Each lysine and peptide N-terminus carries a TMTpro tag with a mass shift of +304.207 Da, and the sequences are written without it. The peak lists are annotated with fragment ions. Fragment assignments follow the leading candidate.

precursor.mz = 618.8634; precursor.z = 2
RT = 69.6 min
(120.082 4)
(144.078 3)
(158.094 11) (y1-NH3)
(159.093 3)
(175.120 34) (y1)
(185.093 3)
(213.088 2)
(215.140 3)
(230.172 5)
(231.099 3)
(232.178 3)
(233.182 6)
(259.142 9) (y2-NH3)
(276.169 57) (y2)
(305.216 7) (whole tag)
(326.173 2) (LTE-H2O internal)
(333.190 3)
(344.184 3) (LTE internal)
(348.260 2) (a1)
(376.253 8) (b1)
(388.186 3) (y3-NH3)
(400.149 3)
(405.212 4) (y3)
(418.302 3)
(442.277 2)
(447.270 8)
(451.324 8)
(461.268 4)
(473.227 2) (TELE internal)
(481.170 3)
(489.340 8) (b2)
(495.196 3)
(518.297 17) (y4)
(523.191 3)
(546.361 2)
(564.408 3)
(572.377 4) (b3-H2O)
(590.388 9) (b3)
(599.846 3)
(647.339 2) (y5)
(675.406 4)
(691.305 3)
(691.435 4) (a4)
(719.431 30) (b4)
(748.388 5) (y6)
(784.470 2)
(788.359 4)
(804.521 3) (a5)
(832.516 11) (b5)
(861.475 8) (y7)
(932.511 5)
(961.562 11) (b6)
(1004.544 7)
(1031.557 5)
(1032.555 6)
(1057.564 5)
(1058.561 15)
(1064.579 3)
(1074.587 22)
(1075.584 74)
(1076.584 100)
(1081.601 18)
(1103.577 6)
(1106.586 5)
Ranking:
#1 ALTELETR - confident
Explained intensity: 41% | Organism: Mus musculus | Residues whose order the peaks leave open: none

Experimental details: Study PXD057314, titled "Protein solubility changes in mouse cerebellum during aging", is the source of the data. In terms of species, the sample is from Mus musculus. Sample details: run type: fraction series; material: cerebellum; fraction: 54. Proteins were proteolysed with trypsin. Instrument = Orbitrap Exploris 480; fragmentation = HCD.